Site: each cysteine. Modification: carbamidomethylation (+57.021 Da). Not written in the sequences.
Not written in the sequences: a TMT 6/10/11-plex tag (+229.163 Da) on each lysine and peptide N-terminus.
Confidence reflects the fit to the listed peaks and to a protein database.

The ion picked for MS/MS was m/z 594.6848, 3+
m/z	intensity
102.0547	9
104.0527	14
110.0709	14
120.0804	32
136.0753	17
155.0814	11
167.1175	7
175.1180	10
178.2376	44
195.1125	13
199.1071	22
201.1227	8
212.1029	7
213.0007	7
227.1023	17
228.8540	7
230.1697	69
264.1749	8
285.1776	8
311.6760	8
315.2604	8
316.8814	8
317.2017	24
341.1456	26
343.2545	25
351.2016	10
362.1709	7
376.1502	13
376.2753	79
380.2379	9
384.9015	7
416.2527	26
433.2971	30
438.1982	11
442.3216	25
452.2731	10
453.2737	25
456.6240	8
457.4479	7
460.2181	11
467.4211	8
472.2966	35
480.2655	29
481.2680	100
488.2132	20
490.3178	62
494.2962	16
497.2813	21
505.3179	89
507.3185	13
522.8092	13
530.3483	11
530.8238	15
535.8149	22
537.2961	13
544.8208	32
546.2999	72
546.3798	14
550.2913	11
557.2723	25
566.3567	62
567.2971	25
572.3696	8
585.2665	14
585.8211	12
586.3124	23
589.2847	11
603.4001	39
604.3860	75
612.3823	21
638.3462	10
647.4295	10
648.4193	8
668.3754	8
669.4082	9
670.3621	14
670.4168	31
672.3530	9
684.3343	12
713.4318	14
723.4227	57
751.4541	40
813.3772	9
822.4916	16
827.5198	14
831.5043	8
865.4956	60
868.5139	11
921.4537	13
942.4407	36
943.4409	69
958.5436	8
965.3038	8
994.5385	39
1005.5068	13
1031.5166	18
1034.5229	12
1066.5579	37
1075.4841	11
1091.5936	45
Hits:
  ELPPGVEDLLNK, high, 99%
PTMs: only the fixed ones
Formula: C75[13C]8H138N16[15N]2O24
Explained intensity: 18%
Bonds covered: 8 of 11
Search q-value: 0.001
Protein match: Major vault protein (MVP, A0ABI7ZBV4)
Interpreted peaks: y1 376.28, y2 490.32, y3 603.40, y5 831.50, b2 472.30, b5 723.42, b6 822.49, b8 1066.56, Imm-E 102.05, tag ion 230.17

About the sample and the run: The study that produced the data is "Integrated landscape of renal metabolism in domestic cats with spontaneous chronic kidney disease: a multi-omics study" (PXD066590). This sample is of Felis catus origin. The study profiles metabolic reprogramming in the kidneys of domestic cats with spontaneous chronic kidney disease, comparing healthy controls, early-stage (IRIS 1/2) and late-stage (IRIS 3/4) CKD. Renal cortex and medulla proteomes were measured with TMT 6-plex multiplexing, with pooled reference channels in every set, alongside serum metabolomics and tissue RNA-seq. Enzyme: trypsin. The mass spectrometer used for acquisition was Orbitrap Fusion Lumos.